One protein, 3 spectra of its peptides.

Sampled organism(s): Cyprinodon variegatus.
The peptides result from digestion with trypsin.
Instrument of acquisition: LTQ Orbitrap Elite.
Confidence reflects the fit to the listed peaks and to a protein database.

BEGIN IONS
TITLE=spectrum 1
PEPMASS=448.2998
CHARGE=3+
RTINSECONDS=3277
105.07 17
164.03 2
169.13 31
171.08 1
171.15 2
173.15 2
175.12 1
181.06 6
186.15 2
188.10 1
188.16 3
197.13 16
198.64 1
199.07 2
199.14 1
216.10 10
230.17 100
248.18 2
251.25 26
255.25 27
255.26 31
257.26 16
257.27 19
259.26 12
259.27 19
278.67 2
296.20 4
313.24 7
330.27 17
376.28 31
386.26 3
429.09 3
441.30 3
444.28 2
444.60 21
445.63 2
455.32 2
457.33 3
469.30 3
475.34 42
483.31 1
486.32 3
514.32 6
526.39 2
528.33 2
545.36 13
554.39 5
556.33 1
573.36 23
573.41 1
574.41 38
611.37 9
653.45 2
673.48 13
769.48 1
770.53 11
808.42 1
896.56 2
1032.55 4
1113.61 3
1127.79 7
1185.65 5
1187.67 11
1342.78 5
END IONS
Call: SQK(+229.16)PVVVK(+229.16)
Probability: 99%
Interpreted peaks: a2 at 188.10, b2-17 at 199.07, b2 at 216.10, intact tag at 230.17, b3-17^2 at 278.67, int PVV at 296.20, y1 at 376.28, y2 at 475.34, a3 at 545.36, int K(+229.16)PV at 554.39, b3-17 at 556.33, b3 at 573.36, y3 at 574.41, int K(+229.16)PVV at 653.45, y4 at 673.48, b5 at 769.48, y5 at 770.53, y6 at 1127.79

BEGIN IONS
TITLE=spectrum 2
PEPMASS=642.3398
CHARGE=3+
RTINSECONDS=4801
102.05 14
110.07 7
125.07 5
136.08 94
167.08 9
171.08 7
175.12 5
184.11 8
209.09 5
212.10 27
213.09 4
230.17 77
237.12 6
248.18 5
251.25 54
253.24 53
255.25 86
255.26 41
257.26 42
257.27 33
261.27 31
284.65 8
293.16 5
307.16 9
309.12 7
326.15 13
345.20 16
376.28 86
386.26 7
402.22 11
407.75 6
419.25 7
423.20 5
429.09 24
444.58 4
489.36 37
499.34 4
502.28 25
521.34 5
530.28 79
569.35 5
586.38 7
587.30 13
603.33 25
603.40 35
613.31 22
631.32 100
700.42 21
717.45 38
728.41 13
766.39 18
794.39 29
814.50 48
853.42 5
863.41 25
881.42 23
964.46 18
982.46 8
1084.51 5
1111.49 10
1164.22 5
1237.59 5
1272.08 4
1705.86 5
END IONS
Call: (+229.16)-N(+0.98)GQTYSTEPNNLK(+229.16)
Probability: 99%
Interpreted peaks: imm E at 102.05, imm Y at 136.08, int PN-28 at 184.11, int PN at 212.10, intact tag at 230.17, int PNN at 326.15, b1 at 345.20, y1 at 376.28, b2 at 402.22, y5^2 at 407.75, y2 at 489.36, a3 at 502.28, b3 at 530.28, y3-17 at 586.38, a4 at 603.33, y3 at 603.40, b4-18 at 613.31, b4 at 631.32, y4-17 at 700.42, y4 at 717.45, a5 at 766.39, b5 at 794.39, y5 at 814.50, a6 at 853.42, b6-18 at 863.41, b6 at 881.42, b7-18 at 964.46, b7 at 982.46

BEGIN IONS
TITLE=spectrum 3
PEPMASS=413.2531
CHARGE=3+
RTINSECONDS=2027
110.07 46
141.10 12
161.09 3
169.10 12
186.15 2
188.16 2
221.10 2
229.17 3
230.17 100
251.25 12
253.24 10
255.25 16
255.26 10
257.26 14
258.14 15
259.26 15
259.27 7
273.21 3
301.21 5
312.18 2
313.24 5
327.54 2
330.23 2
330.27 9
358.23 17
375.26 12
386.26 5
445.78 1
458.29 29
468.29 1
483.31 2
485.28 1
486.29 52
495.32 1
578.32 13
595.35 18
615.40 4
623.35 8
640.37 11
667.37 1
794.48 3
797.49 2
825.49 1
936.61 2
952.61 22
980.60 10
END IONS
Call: (+229.16)-AGQHK(+229.16)PAA
Probability: 99%
Interpreted peaks: imm H at 110.07, y2 at 161.09, intact tag at 230.17, y3 at 258.14, a1 at 273.21, b1 at 301.21, b4^2 at 312.18, a2 at 330.23, b2 at 358.23, a3 at 458.29, b3 at 486.29, a4 at 595.35, y4 at 615.40, b4 at 623.35, a5 at 952.61, b5 at 980.60

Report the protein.
Large ribosomal subunit protein eL28 (A0A3Q2DKE8).

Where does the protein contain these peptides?
NGQTYSTEPNNLK (21-33), AGQHKPAA (68-75), SQKPVVVK (120-127).

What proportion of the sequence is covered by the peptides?
21% of the sequence (29 out of 137 residues).